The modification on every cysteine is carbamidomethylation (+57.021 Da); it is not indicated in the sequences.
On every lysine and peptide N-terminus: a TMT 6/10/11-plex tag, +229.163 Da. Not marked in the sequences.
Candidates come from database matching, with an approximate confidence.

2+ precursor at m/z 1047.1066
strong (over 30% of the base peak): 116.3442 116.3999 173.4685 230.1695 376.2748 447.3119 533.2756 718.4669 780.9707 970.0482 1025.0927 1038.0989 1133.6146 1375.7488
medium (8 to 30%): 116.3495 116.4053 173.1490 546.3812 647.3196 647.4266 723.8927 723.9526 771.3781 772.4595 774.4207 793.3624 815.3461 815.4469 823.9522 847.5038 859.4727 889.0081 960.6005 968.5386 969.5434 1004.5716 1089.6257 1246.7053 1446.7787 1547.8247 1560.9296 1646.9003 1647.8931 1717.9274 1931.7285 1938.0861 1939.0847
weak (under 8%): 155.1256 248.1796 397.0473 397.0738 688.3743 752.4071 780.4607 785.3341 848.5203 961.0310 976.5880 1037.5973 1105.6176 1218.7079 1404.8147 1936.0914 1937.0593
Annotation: 230.17 = tag ion | 376.27 = y1 | 447.31 = y2 | 533.28 = b3 | 546.38 = y3 | 647.32 = b4 | 647.43 = y4 | 688.37 = b8++ | 718.47 = y5 | 723.89 = b9++ | 723.95 = y9++ | 772.46 = y10-NH3++ | 774.42 = b10++ | 780.97 = y10++ | 815.45 = b11-NH3++ | 823.95 = b11++ | 847.50 = y6 | 859.47 = b12++ | 889.01 = y12++ | 960.60 = y7 | 1004.57 = b5 | 1038.10 = precursor-H2O++ | 1089.63 = y8 | 1105.62 = a6 | 1133.61 = b6 | 1218.71 = a7 | 1246.71 = b7 | 1375.75 = b8 | 1446.78 = b9 | 1547.82 = b10 | 1560.93 = y10 | 1646.90 = b11 | 1647.89 = b11 iso1 | 1717.93 = b12
Proposed sequence: STDNKEIEATVAK
P(correct): 99%
Backbone bonds with an ion: 11 of 12
From protein: Probable endonuclease LCL3 (CTHT_0013430, G0S1F7)
Species: Chaetomium thermophilum
Residues the ladder does not order: T2-D3

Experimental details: Material from Thermochaetoides thermophila was analysed. The sample: strain: CGMCC 3.17990; material: mycelium; medium: CCM medium; time: 3 days growth; temperature: 30, 50 and 55 °C mixed in one TMT set; fraction: 13. The digesting enzyme was trypsin. The instrument in this experiment was Q Exactive Plus; ions were fragmented by HCD.